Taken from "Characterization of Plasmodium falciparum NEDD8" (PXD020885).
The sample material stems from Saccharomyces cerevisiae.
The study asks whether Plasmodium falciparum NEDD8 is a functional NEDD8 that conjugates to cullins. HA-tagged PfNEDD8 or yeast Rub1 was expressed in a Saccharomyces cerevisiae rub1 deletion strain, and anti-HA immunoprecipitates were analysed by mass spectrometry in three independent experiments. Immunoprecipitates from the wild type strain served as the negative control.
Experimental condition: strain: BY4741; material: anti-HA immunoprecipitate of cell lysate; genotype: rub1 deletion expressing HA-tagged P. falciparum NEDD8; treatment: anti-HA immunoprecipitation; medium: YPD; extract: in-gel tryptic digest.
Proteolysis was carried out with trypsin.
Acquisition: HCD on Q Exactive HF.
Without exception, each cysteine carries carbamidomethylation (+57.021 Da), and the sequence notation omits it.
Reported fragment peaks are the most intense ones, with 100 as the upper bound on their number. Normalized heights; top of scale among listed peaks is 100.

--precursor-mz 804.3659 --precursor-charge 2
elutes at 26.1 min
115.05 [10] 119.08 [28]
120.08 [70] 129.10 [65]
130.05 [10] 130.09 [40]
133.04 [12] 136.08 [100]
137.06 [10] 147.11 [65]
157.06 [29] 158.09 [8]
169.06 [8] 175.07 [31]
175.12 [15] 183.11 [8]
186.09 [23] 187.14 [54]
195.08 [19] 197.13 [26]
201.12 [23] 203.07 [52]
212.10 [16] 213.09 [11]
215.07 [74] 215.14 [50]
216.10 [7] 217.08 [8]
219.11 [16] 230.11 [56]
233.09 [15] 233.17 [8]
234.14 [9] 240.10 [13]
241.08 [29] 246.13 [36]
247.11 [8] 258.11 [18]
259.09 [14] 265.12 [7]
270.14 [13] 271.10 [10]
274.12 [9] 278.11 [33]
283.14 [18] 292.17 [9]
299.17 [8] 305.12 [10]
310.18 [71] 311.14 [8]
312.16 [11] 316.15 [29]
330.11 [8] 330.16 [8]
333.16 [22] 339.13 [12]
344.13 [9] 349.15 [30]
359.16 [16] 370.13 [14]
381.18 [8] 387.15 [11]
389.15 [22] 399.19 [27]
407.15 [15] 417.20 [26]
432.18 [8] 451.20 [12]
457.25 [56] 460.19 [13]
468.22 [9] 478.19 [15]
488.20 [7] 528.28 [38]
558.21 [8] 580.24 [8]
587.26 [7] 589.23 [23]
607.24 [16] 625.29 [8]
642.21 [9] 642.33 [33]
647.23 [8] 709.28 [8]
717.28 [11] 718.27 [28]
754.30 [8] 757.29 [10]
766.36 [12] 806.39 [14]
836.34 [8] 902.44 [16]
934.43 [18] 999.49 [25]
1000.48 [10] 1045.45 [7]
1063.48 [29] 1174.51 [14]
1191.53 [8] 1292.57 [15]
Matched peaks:
ion	m/z
y1 +K	147.11
y2 +Y	310.18
y3 +F	457.25
y4 +A	528.28
y5 +N	642.33
y7 +EY	934.43
y8 +E	1063.48
y9 +Q	1191.53
y10 +T	1292.57
b2 +SD	203.07
b3 +I	316.15
b4 +T	417.20
y1-H2O	129.10
y1-NH3	130.09
y2-H2O	292.17
y9-NH3	1174.51
y9-H2O++	587.26
b4-H2O	399.19
a2	175.07
int(DIT-H2O)	312.16
int(DIT)	330.16
int(NAF)	333.16
int(YNA)	349.15
int(TQE)	359.16
int(QEE)	387.15
int(EYN-H2O)	389.15
int(EYN)	407.15
int(EYNA)	478.19
int(TQEE)	488.20
immonium F	120.08
immonium Y	136.08
Putative peptide: SDITQEEYNAFYK 99%
Mods: none | Precursor mass error: +1.3 ppm | Measured neutral mass: 1606.717 Da | Residues the ladder does not order: S1-D2, E7-Y8